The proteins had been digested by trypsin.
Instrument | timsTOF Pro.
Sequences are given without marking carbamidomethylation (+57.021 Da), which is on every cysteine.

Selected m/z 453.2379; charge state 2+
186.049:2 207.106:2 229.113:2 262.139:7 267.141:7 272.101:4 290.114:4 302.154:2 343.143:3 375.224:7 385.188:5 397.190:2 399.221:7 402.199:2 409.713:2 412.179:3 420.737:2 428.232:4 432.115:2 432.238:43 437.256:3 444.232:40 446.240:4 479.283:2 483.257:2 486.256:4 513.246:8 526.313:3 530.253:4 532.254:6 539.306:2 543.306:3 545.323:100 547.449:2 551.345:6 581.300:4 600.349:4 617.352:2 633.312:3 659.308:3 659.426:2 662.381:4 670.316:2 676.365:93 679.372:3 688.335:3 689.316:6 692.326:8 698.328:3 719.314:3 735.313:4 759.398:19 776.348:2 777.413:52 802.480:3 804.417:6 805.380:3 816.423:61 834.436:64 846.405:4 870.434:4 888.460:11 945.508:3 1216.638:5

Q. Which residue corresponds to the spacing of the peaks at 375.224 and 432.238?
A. Spacing 57.014 -> glycine (G), residue mass 57.021.

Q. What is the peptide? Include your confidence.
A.
  AGTMIGIDK, very high

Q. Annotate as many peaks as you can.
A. y2 at 262.14, internal GTM at 290.11, internal MIG at 302.15, b4-18 at 343.14, y3 at 375.22, internal IGID at 399.22, y4 at 432.24, p-18^2+ at 444.23, b6-18 at 513.25, y5 at 545.32, y6 at 676.37, y7-18 at 759.40, y7 at 777.41, y8-18 at 816.42, y8 at 834.44

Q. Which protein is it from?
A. NADH dehydrogenase [ubiquinone] 1 alpha subcomplex subunit (PDIGIT_LOCUS6326, A0A9W4XIW3), residues 32 to 40.